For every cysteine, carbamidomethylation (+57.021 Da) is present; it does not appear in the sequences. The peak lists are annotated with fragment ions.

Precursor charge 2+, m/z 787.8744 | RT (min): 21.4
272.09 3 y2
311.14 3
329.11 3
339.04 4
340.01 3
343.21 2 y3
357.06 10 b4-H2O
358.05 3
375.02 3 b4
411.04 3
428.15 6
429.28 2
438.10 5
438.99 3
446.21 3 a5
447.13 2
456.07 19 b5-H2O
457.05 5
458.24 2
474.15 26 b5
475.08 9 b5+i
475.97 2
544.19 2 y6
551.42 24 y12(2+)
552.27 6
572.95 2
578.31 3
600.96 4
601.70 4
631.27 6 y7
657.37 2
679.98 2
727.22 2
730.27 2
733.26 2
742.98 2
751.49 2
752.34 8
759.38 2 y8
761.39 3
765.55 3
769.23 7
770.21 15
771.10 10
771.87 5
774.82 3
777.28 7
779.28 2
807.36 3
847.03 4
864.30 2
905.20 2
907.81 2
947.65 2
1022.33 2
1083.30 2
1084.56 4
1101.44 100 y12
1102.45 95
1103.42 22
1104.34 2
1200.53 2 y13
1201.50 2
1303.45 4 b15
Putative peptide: ESSAVPTGSQSSGGAPR [almost certain]
Calculated monoisotopic mass: 1573.7332 Da | Mass error: +0.6 ppm | Explained intensity: 43% | Backbone bonds with an ion: 7 of 16 | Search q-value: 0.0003

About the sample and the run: Protein digestion was performed with trypsin. Tandem mass spectra were obtained by CID. Fragment masses are of low resolution, good to about 0.5 m/z.